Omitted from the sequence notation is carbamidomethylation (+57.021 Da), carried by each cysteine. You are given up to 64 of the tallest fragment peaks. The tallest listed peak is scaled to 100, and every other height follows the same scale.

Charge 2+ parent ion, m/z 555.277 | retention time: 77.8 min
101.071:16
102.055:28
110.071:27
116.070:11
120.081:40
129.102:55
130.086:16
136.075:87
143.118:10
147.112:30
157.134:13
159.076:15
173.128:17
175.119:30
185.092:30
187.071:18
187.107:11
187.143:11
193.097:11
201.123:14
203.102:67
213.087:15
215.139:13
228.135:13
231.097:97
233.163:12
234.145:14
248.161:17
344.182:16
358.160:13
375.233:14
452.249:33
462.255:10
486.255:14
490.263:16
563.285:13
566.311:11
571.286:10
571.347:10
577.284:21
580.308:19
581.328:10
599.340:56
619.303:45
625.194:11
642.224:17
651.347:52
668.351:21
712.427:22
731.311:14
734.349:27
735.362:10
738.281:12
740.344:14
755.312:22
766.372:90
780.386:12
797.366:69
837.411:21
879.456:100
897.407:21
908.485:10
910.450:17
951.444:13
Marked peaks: immonium E (102.055), immonium F (120.081), y1 (175.119), a2 (203.102), b2-H2O (213.087), b2 (231.097), b3 (344.182), y3 (375.233), y4 (490.263), y5 (619.303), y6 (766.372), y7 (879.456)
Possible sequences:
1. TELFEDSLR	very strong, 99%
Mods: none
Calculated mass: 1108.5401 Da
Matched intensity: 34%
Bond coverage: 6 of 8
Observed mass: 1108.539 Da
Another precursor seems to contribute: KLDEILNGEAQGFTK/3 at m/z 554.96, with y1 (147.112), y2 (248.161), y4 (452.249), b4 (486.255), y5 (580.308), b5 (599.340), y6 (651.347), b6 (712.427), y7 (780.386), y8 (837.411)

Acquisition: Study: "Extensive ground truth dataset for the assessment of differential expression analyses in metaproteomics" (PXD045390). enzyme=trypsin. Run on Orbitrap Exploris 480, fragmented with HCD.